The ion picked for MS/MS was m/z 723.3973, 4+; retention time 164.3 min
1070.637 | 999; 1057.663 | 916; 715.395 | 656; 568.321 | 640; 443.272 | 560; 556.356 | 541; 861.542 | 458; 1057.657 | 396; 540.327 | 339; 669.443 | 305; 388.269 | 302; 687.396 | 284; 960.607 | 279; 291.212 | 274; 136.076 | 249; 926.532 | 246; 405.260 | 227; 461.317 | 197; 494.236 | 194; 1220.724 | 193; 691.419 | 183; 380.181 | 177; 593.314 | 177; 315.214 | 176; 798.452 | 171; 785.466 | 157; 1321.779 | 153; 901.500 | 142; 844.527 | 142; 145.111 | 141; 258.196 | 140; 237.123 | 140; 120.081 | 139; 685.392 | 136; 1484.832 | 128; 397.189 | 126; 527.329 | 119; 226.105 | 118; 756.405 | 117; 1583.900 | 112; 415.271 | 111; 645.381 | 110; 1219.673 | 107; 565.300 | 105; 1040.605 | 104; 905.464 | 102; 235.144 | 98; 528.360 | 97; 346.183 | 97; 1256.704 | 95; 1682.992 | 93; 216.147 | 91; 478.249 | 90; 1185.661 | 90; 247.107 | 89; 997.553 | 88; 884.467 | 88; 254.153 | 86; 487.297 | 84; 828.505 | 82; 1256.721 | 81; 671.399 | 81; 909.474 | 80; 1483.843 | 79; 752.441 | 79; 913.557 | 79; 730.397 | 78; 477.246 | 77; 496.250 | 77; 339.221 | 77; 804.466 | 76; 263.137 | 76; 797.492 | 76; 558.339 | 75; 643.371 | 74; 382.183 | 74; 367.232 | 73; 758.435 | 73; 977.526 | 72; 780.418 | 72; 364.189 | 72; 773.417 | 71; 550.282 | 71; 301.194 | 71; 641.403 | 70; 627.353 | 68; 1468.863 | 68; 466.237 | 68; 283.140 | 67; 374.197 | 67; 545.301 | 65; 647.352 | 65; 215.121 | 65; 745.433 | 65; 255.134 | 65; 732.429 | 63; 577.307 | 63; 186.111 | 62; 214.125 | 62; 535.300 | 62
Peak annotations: 291.212 (y1 +K[+144.1021]); 388.269 (y2 +P); 861.542 (y6); 960.607 (y7 +V); 1057.663 (y8 +P); 1220.724 (y9 +Y); 1321.779 (y10 +T); 1484.832 (y11 +Y); 1583.900 (y12 +V); 1682.992 (y13 +V); 258.196 (b1 +[+144.1021]-L); 405.260 (b2 +F); 568.321 (b3 +Y); 715.395 (b4 +F); 844.527 (y6-NH3); 540.327 (a3); 687.396 (a4); 283.140 (int PGQ); 367.232 (int PVGI); 494.236 (int PPGQN); 496.250 (int PGQNV); 120.081 (F immonium); 136.076 (Y immonium); 145.111 (intact tag)
Interpretation: [+144.1021]-LFYFPPGQNVVYTYPVGIFRPK[+144.1021]
Posterior probability: 99%
PTMs: an iTRAQ 4-plex tag on the N-terminus and an iTRAQ 4-plex tag on K22
Theoretical neutral mass: 2889.5825 Da
Precursor error: -7.8 ppm
Bond coverage: 14 of 21
Organism: Acidithiobacillus ferrooxidans

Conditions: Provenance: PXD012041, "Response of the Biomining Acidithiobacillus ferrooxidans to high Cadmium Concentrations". This sample is of Acidithiobacillus ferrooxidans ATCC 53993 origin. Sample details: strain: ATCC 53993; material: cells; itraq mix: control (114), adapted to 100 mM CdSO4 (115), 60 min shock in 75 mM CdSO4 (116). Protease used: trypsin. For these measurements the instrument was TripleTOF 5600.